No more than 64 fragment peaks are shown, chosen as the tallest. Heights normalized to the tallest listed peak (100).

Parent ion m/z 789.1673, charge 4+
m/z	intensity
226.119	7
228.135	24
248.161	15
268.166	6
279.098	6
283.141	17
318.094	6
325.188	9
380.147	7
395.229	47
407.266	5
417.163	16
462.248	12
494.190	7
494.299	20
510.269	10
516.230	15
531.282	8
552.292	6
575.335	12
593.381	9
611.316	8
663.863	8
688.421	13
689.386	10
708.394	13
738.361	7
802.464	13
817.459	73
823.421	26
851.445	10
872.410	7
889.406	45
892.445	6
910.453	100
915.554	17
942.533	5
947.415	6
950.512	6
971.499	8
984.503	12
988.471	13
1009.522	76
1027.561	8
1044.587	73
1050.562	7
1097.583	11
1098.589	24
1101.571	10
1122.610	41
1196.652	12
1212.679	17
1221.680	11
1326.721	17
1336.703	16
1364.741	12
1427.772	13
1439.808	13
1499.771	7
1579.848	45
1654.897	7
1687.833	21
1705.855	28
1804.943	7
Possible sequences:
#1 NLPQVHILEPGQLNTYDVLVSDDVVFTK (confidence 0.99)
Modifications: none; Calculated monoisotopic mass: 3152.6394 Da; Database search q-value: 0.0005; Protein: Large ribosomal subunit protein uL4 (rplD, A0ABY3Z4Y5); Position in protein: 169-196; Taxon: Streptomyces rimosus; Residues whose order the peaks leave open: N1-L2, Q4-I7, L8-E9, P10-Q12, N14-T15, D23-V24, T27-K28
Labelled peaks:
226.119	7	int(PQ)
228.135	24	b2
248.161	15	y2
268.166	6	?
279.098	6	int(YD)
283.141	17	int(PGQ)
318.094	6	int(SDD)
325.188	9	b3
380.147	7	int(TYD)
395.229	47	y3
407.266	5	?
417.163	16	int(VSDD)
462.248	12	int(PQVH)
494.190	7	int(NTYD)
494.299	20	y4
510.269	10	int(PGQLN)
516.230	15	?
531.282	8	?
552.292	6	?
575.335	12	int(PQVHI)
593.381	9	?
611.316	8	int(PGQLNT)
663.863	8	b12^2
688.421	13	int(PQVHIL)
689.386	10	?
708.394	13	y6
738.361	7	?
802.464	13	b7
817.459	73	?
823.421	26	y7
851.445	10	?
872.410	7	?
889.406	45	?
892.445	6	y8-H2O
910.453	100	y8
915.554	17	?
942.533	5	?
947.415	6	?
950.512	6	?
971.499	8	?
984.503	12	?
988.471	13	?
1009.522	76	y9
1027.561	8	b9-NH3
1044.587	73	b9
1050.562	7	?
1097.583	11	?
1098.589	24	?
1101.571	10	?
1122.610	41	y10
1196.652	12	?
1212.679	17	?
1221.680	11	y11
1326.721	17	b12
1336.703	16	y12
1364.741	12	?
1427.772	13	?
1439.808	13	b13
1499.771	7	y13
1579.848	45	?
1654.897	7	b15
1687.833	21	?
1705.855	28	?
1804.943	7	?

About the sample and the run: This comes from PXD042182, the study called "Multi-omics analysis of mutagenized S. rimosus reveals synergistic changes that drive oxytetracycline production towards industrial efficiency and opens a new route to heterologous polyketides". The sample analysed here came from Streptomyces rimosus subsp. rimosus. The digest was prepared with trypsin. Acquisition was done on Q Exactive HF. Processing: isotope clusters collapsed and converted to charge 1; other peaks left as measured.